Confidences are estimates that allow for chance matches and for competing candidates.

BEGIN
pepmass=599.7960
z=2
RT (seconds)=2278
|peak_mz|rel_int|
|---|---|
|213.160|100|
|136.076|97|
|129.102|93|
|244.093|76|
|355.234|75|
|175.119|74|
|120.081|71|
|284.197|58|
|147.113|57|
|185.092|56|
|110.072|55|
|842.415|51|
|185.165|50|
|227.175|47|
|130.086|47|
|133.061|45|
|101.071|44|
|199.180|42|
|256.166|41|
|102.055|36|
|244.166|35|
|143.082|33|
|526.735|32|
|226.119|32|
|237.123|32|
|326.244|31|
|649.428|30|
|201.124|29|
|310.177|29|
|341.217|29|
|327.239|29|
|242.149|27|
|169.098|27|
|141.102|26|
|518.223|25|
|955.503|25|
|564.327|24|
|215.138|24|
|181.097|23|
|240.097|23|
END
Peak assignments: 175.119 y1 +R | 564.327 y4 +FNK | 842.415 y6 +YD | 955.503 y7 +I | 244.093 b2 +DQ | 101.071 immonium Q | 120.081 immonium F | 136.076 immonium Y
Rank 1: DQIYDFNKR (prob. 95%)
Chemical formula: C53H79N15O17
Monoisotopic mass: 1197.5778 Da
Share of listed intensity explained: 26%
Bond coverage: 4 of 8
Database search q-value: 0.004
Source protein: DREF transcription factor (Dref, O96083)
Residues: 682-690
Organism: Drosophila melanogaster

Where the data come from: The biological source of the sample is Drosophila melanogaster. The proteins were cleaved with trypsin. Instrument and fragmentation method: Q Exactive, HCD.